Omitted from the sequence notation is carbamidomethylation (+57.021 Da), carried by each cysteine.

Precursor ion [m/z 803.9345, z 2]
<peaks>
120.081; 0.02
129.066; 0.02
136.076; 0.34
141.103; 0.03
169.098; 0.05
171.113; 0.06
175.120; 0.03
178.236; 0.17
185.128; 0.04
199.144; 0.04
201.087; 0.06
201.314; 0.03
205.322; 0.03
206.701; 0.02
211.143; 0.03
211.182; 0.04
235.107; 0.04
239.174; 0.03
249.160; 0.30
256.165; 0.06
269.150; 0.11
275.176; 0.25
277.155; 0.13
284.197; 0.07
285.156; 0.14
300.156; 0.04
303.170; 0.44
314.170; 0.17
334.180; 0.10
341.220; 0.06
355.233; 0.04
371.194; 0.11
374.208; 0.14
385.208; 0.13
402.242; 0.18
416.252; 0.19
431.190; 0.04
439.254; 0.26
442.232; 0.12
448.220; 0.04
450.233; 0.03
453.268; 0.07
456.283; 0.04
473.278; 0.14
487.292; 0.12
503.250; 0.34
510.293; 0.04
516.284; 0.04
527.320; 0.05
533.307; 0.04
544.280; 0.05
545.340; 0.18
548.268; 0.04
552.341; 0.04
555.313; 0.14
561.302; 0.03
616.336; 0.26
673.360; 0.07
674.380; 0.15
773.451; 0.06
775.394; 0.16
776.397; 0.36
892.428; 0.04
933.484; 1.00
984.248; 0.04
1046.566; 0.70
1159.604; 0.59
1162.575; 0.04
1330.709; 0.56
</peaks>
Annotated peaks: 175.12 y1; 545.34 y5; 773.45 y7; 1046.57 y9; 1330.71 y12; 277.16 b2; 334.18 b3; 448.22 b4; 561.30 b5; 674.38 b6; 933.48 b8; 431.19 b4-NH3; 544.28 b5-NH3; 249.16 a2; 533.31 a5; 285.16 internal LGN; 300.16 internal EGI; 341.22 internal NLI; 136.08 imm. Y
Ranked matches: {"YLGNLICVEGIVTR": "99%"}
Formula: C71H119N19O21S
Theoretical neutral mass: 1605.8549 Da
Precursor mass error: -0.3 ppm
Matched intensity: 41%
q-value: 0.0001
Order not shown by the fragments: Y1-L2, G10-T13

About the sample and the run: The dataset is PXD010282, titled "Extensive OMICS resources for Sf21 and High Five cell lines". Species in the dataset: Spodoptera frugiperda and Trichoplusia ni. Sample details: strain: High Five; material: cells; extract: tryptic peptides, high pH reversed-phase prefractionated; method: MaxQuant Andromeda peak list, HCD FTMS. Cleaved with trypsin. Multiply charged fragments may be listed at their singly charged m/z, since the data were charge-deconvoluted.